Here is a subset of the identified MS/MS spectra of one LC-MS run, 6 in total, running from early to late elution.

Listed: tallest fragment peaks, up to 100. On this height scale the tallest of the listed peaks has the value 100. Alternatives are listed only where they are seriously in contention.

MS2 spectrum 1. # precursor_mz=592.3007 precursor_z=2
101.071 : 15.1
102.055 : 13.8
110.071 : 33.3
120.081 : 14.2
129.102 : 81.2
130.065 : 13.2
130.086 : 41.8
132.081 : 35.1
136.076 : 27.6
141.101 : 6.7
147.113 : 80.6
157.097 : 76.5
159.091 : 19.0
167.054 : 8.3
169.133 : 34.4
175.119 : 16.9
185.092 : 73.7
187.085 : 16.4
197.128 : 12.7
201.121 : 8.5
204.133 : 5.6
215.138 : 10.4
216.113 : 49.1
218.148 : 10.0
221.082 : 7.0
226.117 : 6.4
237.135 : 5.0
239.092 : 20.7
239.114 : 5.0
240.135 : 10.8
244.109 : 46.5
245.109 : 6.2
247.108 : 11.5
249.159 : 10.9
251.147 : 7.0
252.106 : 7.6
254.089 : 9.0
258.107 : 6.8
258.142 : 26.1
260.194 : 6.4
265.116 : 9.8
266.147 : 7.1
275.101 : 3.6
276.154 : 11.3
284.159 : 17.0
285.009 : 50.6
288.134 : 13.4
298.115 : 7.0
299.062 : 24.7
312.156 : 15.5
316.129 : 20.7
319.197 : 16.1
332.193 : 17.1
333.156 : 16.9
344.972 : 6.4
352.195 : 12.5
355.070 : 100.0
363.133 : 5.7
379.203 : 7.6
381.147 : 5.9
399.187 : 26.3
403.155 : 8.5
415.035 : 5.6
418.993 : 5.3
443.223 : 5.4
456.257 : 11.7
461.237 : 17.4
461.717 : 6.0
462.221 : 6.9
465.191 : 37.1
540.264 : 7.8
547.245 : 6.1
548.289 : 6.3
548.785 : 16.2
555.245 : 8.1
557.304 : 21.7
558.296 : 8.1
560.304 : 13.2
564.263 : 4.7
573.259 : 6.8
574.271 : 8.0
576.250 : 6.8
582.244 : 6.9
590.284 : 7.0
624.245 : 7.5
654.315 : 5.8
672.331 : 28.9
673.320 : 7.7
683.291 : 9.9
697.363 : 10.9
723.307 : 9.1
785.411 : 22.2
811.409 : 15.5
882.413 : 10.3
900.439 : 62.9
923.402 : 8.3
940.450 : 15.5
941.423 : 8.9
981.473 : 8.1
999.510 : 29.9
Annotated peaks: y1 (147.113); y2 (218.148); y3 (319.197); y4 (456.257); y5 (557.304); y6 (672.331); y7 (785.411); y8 (900.439); y9 (999.510); y10++ (548.785); b2 (185.092); b3 (284.159); b4 (399.187); y1-H2O (129.102); y1-NH3 (130.086); y2-NH3 (201.121); y6-H2O (654.315); b3-H2O (266.147); a2 (157.097); int. PVD (312.156); int. PVDID (540.264); imm. H (110.071)
Best hit: SPVDIDTHTAK - very high, 99%
Chemical formula: C50H82N14O19; Calculated monoisotopic mass: 1182.5881 Da; Backbone bonds with an ion: 10 of 10; Source protein: Carbonic anhydrase 2 (CA2, P00918); Residues: 29-39; Organism: Homo sapiens; Residues the ladder does not order: none

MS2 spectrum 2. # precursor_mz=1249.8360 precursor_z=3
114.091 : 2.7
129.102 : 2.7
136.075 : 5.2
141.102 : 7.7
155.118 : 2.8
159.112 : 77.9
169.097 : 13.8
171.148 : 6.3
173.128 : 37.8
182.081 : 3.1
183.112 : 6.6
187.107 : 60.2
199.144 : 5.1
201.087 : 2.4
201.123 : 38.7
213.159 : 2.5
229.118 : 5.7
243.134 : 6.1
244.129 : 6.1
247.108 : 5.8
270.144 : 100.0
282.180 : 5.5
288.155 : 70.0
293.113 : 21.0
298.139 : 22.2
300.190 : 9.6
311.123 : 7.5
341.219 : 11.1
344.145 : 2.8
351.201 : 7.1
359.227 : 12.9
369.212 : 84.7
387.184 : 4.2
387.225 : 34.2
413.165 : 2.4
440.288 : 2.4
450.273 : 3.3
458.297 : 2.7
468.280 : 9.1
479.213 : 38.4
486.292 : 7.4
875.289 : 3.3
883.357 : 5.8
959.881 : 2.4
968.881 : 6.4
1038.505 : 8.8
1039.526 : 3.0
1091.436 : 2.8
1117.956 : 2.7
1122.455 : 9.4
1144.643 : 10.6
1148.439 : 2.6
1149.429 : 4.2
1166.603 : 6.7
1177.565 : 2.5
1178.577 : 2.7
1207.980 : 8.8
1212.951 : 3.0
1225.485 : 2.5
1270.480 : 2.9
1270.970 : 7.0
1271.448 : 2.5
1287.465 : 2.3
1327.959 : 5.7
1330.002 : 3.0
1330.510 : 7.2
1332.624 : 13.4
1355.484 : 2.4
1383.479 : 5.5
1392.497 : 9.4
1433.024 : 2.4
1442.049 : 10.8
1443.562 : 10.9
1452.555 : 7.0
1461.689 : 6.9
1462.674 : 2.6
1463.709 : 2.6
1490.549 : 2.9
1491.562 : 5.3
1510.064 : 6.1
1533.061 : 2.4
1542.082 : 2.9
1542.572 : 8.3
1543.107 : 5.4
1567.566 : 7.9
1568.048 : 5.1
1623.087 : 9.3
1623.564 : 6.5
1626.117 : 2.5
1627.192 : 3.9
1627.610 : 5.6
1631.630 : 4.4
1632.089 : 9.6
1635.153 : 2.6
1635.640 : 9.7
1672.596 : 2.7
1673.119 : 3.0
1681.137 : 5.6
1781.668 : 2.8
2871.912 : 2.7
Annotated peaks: y1 (182.081); y2 (311.123); y4 (479.213); y14 (1490.549); y15 (1627.610); y22++ (1207.980); y29++ (1631.630); y30++ (1681.137); b2 (187.107); b3 (288.155); b4 (387.225); b5 (486.292); b30++ (1635.153); y2-H2O (293.113); b2-H2O (169.097); b3-H2O (270.144); b4-H2O (369.212); b5-H2O (468.280); b30-H2O++ (1626.117); a2 (159.112); a4 (359.227); a5 (458.297); int. VV-CO (171.148); int. VT-CO (173.128); int. VT-H2O (183.112); int. VV (199.144); int. AE (201.087); int. VT (201.123); int. VE (229.118); int. VTV-H2O (282.180); int. PAE (298.139); int. VTV (300.190); int. VED (344.145); int. DPAE (413.165); imm. Y (136.075); b30++ iso1 (1635.640)
Best hit: SVTVVEDDEDEDGDDLLHHHHGSHC(+57.02)SSSGDPAEY - high, 90%
Chemical formula: C152H219N45O65S; Calculated monoisotopic mass: 3746.4935 Da; Backbone bonds with an ion: 10 of 33; Source protein: Prelamin-A/C (LMNA, P02545); Residues: 546-579; Organism: Homo sapiens; Residues the ladder does not order: S1-V2, E6-D12, G13-H19, H21-D30, P31-A32

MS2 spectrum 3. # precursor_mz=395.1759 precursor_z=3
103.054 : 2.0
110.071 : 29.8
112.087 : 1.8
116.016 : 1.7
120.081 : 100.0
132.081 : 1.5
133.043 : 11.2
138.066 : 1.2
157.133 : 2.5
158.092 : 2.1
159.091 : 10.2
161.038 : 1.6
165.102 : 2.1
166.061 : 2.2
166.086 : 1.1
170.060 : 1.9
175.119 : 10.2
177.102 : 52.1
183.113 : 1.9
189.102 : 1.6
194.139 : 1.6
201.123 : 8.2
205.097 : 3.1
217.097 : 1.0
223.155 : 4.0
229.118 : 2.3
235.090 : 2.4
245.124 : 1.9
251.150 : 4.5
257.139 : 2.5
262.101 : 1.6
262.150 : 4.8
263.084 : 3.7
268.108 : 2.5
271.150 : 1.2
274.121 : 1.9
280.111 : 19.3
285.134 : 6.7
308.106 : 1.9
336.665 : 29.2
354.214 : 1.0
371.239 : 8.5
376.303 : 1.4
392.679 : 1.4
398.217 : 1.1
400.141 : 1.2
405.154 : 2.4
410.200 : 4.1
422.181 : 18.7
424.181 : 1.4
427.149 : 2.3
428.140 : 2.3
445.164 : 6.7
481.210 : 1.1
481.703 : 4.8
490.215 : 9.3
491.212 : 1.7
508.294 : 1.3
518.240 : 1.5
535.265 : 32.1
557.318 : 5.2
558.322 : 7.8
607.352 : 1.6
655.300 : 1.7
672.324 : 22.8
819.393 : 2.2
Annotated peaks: y1 (175.119); y2 (262.150); y3 (422.181); y4 (535.265); y5 (672.324); y5++ (336.665); y6 (819.393); y6++ (410.200); y7++ (490.215); b2 (205.097); y1-NH3 (158.092); y2-NH3 (245.124); y3-NH3 (405.154); y4-NH3 (518.240); y5-NH3 (655.300); y7-H2O++ (481.210); y7-NH3++ (481.703); a2 (177.102); int. HL-CO (223.155); int. HL (251.150); int. FH-CO (257.139); int. LC(+57.02) (274.121); int. FC(+57.02)-CO (280.111); int. FH (285.134); int. FC(+57.02) (308.106); int. FHL (398.217); int. C(+57.02)FH (445.164); imm. H (110.071); imm. R-NH3 (112.087); imm. F (120.081); imm. C(cam) (133.043)
Best hit: GFC(+57.02)FHLC(+57.02)SR - very high, 99%
Chemical formula: C51H74N16O13S2; Calculated monoisotopic mass: 1182.5063 Da; Backbone bonds with an ion: 7 of 8; Source protein: ATP-dependent RNA helicase A (DHX9, Q08211); Residues: 771-779; Organism: Homo sapiens; Residues the ladder does not order: G1-F2

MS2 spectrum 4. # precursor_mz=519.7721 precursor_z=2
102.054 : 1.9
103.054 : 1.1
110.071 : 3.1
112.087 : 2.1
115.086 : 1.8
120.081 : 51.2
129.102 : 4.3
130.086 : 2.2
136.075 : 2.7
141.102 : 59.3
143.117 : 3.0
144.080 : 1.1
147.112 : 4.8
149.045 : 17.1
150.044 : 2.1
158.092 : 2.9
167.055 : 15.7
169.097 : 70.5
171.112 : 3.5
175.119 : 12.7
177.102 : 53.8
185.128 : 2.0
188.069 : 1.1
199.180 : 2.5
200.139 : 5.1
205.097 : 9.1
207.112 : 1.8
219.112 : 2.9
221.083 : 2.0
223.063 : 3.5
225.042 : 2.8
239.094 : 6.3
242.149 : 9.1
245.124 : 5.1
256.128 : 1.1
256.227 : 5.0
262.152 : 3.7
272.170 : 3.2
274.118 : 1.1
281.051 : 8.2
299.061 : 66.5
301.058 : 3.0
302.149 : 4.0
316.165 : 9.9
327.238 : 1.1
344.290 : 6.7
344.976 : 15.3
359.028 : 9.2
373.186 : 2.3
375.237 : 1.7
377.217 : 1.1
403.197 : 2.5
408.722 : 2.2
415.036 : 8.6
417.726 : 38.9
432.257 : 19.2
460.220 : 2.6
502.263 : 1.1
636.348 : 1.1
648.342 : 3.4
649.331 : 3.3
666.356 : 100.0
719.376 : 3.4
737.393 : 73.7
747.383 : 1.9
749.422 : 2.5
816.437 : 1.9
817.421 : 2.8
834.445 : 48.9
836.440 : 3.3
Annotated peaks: y1 (175.119); y2 (262.152); y3 (375.237); y4 (432.257); y6 (666.356); y7 (737.393); y8 (834.445); y8++ (417.726); b2 (205.097); b3 (302.149); b4 (373.186); y1-NH3 (158.092); y2-NH3 (245.124); y5-NH3 (502.263); y6-H2O (648.342); y6-NH3 (649.331); y7-H2O (719.376); y8-H2O (816.437); y8-NH3 (817.421); y8-H2O++ (408.722); a2 (177.102); int. PA-CO (141.102); int. GI-CO (143.117); int. PA (169.097); int. GI (171.112); int. AF (219.112); int. FPA (316.165); int. PAFS (403.197); int. PAFSG (460.220); imm. R-NH3 (112.087); imm. F (120.081)
Best hit: GFPAFSGISR - very high, 99%
Chemical formula: C48H71N13O13; Calculated monoisotopic mass: 1037.5294 Da; Backbone bonds with an ion: 7 of 9; Source protein: Biliverdin reductase A (BLVRA, P53004); Residues: 163-172; Organism: Homo sapiens; Residues the ladder does not order: G1-F2, F5-S6

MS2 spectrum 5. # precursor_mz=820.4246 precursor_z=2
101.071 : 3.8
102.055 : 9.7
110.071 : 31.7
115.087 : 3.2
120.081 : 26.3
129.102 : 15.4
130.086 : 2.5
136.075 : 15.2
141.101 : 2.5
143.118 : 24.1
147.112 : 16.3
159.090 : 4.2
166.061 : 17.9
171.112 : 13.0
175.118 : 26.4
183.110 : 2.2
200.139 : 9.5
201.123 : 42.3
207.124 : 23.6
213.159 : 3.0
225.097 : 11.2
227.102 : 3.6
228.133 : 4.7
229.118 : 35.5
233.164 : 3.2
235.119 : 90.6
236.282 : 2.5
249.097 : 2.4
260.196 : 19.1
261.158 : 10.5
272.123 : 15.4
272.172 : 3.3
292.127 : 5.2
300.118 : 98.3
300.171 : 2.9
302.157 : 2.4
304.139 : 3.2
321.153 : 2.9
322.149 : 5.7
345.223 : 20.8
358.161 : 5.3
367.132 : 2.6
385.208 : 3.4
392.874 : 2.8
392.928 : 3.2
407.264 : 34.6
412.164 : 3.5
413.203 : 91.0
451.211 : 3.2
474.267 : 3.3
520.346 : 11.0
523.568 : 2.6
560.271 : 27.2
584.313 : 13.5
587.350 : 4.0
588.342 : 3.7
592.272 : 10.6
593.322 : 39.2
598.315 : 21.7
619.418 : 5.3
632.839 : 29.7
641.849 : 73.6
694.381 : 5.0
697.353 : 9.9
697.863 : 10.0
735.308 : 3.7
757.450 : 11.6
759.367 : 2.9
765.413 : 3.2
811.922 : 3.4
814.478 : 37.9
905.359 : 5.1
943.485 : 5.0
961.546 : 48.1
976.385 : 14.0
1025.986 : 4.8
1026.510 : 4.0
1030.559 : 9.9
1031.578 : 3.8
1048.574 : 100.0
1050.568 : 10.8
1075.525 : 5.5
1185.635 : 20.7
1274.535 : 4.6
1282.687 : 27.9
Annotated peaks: y1 (175.118); y3 (345.223); y4 (474.267); y5 (587.350); y7 (757.450); y8 (814.478); y9 (961.546); y10 (1048.574); y11 (1185.635); y11++ (593.322); y12 (1282.687); y12++ (641.849); b2 (229.118); b3 (358.161); b5 (592.272); y10-H2O (1030.559); y11-H2O++ (584.313); y12-H2O++ (632.839); a2 (201.123); int. GL-CO (143.118); int. GL (171.112); int. PH-CO (207.124); int. HS (225.097); int. EP (227.102); int. GGL (228.133); int. PH (235.119); int. SFG (292.127); int. PHS-H2O (304.139); int. PHS (322.149); imm. E (102.055); imm. H (110.071); imm. F (120.081)
Best hit: DLEPHSFGGLLEGIR - very high, 99%
Chemical formula: C73H114N20O23; Calculated monoisotopic mass: 1638.8366 Da; Backbone bonds with an ion: 11 of 14; Source protein: TSC22 domain family protein 4 (TSC22D4, Q9Y3Q8); Residues: 99-113; Organism: Homo sapiens; Residues the ladder does not order: D1-L2, G9-L10, G13-I14

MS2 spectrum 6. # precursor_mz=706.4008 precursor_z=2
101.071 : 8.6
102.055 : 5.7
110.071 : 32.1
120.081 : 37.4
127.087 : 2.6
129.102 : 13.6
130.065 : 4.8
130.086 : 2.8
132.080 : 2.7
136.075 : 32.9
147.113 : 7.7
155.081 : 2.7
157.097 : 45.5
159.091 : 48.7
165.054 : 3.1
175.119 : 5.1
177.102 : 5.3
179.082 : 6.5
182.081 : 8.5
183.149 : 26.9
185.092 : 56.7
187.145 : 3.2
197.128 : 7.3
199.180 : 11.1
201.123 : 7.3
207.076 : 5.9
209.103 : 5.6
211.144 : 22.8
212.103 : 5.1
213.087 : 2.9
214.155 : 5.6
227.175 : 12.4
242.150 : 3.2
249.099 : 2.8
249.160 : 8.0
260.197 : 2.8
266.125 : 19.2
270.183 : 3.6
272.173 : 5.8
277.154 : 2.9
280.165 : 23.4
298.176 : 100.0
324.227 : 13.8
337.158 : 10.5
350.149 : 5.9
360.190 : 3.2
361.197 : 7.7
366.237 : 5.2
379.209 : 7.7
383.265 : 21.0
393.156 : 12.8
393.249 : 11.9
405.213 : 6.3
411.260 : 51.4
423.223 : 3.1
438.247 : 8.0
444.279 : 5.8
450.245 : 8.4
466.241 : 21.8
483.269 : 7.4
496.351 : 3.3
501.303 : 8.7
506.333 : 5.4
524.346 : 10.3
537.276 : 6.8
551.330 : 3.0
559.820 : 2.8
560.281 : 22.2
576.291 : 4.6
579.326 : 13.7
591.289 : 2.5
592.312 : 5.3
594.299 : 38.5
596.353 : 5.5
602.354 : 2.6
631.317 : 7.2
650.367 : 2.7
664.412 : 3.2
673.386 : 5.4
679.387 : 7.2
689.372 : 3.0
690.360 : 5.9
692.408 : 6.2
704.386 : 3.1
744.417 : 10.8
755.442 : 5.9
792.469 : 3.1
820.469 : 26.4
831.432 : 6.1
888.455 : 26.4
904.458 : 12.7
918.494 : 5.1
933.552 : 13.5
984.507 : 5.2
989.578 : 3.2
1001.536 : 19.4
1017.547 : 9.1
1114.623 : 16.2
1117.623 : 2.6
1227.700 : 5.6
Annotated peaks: y1 (182.081); y3 (423.223); y4 (560.281); y5 (631.317); y7 (831.432); y8 (888.455); y9 (1001.536); y10 (1114.623); y11 (1227.700); b2 (185.092); b3 (298.176); b4 (411.260); b5 (524.346); b10 (989.578); b11 (1117.623); y2-H2O (277.154); y3-H2O (405.213); y9-NH3 (984.507); b3-H2O (280.165); b4-H2O (393.249); b5-H2O (506.333); a2 (157.097); a3 (270.183); a4 (383.265); a5 (496.351); int. PI-CO (183.149); int. IL-CO (199.180); int. SL (201.123); int. AH (209.103); int. PI (211.144); int. QI-CO (214.155); int. IL (227.175); int. QI (242.150); int. HQ (266.125); int. PIL (324.227); int. HQI (379.209); int. LAHQ (450.245); imm. Q (101.071); imm. H (110.071); imm. Y (136.075)
Best hit: SPILLGSLAHQIY - very high, 99%
Chemical formula: C66H106N16O18; Calculated monoisotopic mass: 1410.7871 Da; Backbone bonds with an ion: 10 of 12; Source protein: 3-hydroxyisobutyrate dehydrogenase, mitochondrial (HIBADH, P31937); Residues: 298-310; Organism: Homo sapiens; Residues the ladder does not order: S1-P2, S7-L8

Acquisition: Organism(s): Homo sapiens. Sample conditions: run type: fraction series; strain: MHCC97H; material: cells; health: hepatocellular carcinoma; method: Q Exactive, data-dependent LC-MS/MS. Fragmented by HCD.